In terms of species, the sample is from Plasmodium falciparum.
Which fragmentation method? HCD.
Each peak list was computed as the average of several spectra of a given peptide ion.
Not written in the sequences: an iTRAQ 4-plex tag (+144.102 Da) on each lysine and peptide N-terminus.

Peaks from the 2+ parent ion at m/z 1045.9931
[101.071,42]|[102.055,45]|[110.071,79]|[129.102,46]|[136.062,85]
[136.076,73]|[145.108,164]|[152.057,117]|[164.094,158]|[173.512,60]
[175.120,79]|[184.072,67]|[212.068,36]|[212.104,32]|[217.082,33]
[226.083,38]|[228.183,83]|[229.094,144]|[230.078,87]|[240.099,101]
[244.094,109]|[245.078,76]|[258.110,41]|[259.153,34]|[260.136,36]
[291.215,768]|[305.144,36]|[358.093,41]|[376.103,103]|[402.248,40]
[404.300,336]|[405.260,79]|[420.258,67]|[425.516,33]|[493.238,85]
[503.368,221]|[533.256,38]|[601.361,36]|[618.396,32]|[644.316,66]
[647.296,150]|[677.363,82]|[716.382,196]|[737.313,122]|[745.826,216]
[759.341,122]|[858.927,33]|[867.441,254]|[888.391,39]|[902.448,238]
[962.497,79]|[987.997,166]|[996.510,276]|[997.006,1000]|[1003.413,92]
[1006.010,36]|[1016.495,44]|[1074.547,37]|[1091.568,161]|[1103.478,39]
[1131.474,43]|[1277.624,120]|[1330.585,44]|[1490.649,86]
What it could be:
1. DKS(+79.97)DADNMNNDVIK [99%]
Modified residues: phosphorylation on S3 | Monoisotopic mass: 2089.9717 Da | Share of listed intensity explained: 56% | Stretches of unproven order: K2-D4, A5-D6, N7-N10
Assignments:
mz,ion
145.108,intact tag
229.094,internal NN
230.078,internal DN
260.136,b1
291.215,y1
404.300,y2
503.368,y3
601.361,b3-H3PO4
618.396,y4
716.382,b4-H3PO4
745.826,b11-H3PO4++
867.441,y13-H3PO4++
902.448,b6-H3PO4
997.006,prec-H3PO4++
1016.495,b7-H3PO4
1074.547,y8-NH3
1091.568,y8
1277.624,y10
1490.649,b11-H3PO4